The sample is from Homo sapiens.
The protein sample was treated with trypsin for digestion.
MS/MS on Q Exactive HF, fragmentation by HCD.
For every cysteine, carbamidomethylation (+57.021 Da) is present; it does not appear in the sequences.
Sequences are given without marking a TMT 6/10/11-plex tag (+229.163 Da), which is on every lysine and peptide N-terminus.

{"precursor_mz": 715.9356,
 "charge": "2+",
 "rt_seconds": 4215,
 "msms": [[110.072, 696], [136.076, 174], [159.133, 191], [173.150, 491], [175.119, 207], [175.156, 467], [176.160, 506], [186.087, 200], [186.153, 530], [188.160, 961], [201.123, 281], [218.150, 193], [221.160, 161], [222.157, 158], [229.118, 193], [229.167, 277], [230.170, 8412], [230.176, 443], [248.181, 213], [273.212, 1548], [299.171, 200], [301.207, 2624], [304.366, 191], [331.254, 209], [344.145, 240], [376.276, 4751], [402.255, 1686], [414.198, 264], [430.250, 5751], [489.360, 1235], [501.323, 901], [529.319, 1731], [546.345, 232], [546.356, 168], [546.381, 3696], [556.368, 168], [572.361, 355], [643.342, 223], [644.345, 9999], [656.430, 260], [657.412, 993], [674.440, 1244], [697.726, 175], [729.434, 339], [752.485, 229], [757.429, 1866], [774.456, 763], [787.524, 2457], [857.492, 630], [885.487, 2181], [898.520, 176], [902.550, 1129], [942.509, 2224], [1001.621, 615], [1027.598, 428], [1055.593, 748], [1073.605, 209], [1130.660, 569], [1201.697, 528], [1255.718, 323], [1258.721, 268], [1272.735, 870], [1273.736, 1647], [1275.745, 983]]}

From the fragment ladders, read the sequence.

The precursor has m/z 715.9356 and charge 2+, which gives a neutral mass of 1429.857 Da.

y ladder, read from the C-terminal end, beginning with water plus a proton (19.018):
y1 376.276: +357.258 = K(+229.16)
y2 489.360: +113.084 = L/I
y3 546.381: +57.021 = G
y4 674.440: +128.059 = Q
y5 787.524: +113.084 = L/I
y6 902.550: +115.026 = D
y7 1001.621: +99.071 = V
y8 1130.660: +129.039 = E
Between the last y ion and the whole peptide (MH+): 300.20 = A with the terminal +229.16

b series, N-terminal end first, starting from the mass of a proton (1.007):
b1 301.207: +300.200 = A with the terminal +229.16
b2 430.250: +129.043 = E
b3 529.319: +99.069 = V
b4 644.345: +115.026 = D
b5 757.429: +113.084 = L/I
b6 885.487: +128.058 = Q
b7 942.509: +57.022 = G
b8 1055.593: +113.084 = L/I
The gap from the last b ion to the whole peptide (MH+, less water) is 357.26, which corresponds to K(+229.16)

AEVDLQGIK, calculated mass 1429.855 Da, is the peptide that was matched. Note that the steps do not separate L from I.

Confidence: 0.99
Fragment annotation: b4 at 644.345; whole tag at 230.170; b2 at 430.250; y1 at 376.276; y3 at 546.381; b1 at 301.207; y5 at 787.524; b7 at 942.509; b6 at 885.487; b5 at 757.429; b3 at 529.319; a2 at 402.255; a1 at 273.212; y4 at 674.440; y2 at 489.360; y6 at 902.550; y4-NH3 at 657.412; b8 at 1055.593; a6 at 857.492; y7 at 1001.621; y8 at 1130.660; a8 at 1027.598; a5 at 729.434; EV-CO internal at 201.123; DLQG internal at 414.198; y4-H2O at 656.430; EVD internal at 344.145; LQG internal at 299.171; QG internal at 186.087; EV internal at 229.118